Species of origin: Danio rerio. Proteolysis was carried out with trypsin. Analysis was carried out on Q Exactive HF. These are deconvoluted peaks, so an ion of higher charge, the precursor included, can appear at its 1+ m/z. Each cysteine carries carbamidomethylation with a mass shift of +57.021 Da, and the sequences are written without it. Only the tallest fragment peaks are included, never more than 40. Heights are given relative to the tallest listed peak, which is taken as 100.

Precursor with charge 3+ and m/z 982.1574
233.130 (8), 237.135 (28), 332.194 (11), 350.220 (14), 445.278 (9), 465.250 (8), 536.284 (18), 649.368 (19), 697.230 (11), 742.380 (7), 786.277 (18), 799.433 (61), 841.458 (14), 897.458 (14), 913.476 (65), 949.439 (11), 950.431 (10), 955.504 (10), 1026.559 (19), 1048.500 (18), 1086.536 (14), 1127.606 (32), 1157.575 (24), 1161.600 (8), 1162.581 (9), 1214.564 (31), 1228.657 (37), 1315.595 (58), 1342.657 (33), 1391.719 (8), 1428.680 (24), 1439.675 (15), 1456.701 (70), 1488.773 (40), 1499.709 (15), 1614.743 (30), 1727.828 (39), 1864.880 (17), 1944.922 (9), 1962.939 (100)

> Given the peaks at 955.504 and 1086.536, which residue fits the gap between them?
The gap is 131.032, which matches methionine (M), residue mass 131.040.

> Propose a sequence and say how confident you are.
IVQTYHVNMAGQNPYTTINPQEINAK
Confidence: 0.99

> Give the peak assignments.
332.19 -> y3, 445.28 -> y4, 799.43 -> y7, 913.48 -> y8, 1026.56 -> y9, 1127.61 -> y10, 1228.66 -> y11, 1391.72 -> y12, 1488.77 -> y13, 841.46 -> b7, 955.50 -> b8, 1086.54 -> b9, 1157.58 -> b10, 1342.66 -> b12, 1456.70 -> b13, 1439.68 -> b13-NH3, 237.14 -> int. HV

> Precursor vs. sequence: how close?
Using the theoretical m/z of 982.1589, one obtains an error of -1.5 ppm.

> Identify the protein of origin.
Alpha-actinin-1 isoform X6 (actn1, A0AB32T375), residues 588 to 613.

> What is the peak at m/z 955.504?
m/z 955.504 corresponds to b8, i.e. the first 8 residues (IVQTYHVN), charge 1+.